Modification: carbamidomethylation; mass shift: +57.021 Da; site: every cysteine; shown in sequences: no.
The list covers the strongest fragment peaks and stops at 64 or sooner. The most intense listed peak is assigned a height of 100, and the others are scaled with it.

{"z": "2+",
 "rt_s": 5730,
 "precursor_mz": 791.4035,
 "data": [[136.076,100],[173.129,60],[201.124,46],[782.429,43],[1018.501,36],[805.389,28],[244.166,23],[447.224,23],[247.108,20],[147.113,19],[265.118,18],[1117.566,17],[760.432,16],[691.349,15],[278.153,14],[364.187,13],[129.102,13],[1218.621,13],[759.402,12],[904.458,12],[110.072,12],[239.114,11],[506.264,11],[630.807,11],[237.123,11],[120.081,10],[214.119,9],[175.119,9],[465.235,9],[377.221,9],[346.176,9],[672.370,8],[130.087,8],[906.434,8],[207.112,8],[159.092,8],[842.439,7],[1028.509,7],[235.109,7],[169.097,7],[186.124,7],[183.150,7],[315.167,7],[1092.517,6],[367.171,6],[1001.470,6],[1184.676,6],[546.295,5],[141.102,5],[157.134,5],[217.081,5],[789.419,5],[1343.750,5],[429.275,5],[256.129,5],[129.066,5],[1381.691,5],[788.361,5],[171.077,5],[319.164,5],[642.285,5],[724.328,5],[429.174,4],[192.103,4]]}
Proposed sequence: SLYTVNVNGQEVMK (firm)
Formula: C68H112N18O23S; Theoretical neutral mass: 1580.7868 Da; Precursor mass error: +3.5 ppm; Cleavages seen: 11 of 13; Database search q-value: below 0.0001; Neutral mass: 1580.792 Da
Fragment ions: y1-H2O (129.102), y1-NH3 (130.087), Y immonium (136.076), y1 (147.113), a2 (173.129), int(VN-CO) (186.124), b2 (201.124), int(VN) (214.119), int(YT-CO) (237.123), int(YT-H2O) (247.108), int(YT) (265.118), y2 (278.153), int(TVN) (315.167), b3-H2O (346.176), b3 (364.187), y3 (377.221), int(NGQE) (429.174), b4-H2O (447.224), b4 (465.235), y4 (506.264), b5-H2O (546.295), y6 (691.349), b7-H2O (759.402), y7-NH3 (788.361), y7 (805.389), y8 (904.458), y9-NH3 (1001.470), y9 (1018.501), y10 (1117.566), y11 (1218.621), y12 (1381.691)

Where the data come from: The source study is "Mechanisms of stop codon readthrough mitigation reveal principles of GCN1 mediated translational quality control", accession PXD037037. Species listed for the study: Caenorhabditis elegans and Homo sapiens. Protease for the digest: trypsin. The measurements used Q Exactive HF as the mass spectrometer and HCD for fragmentation.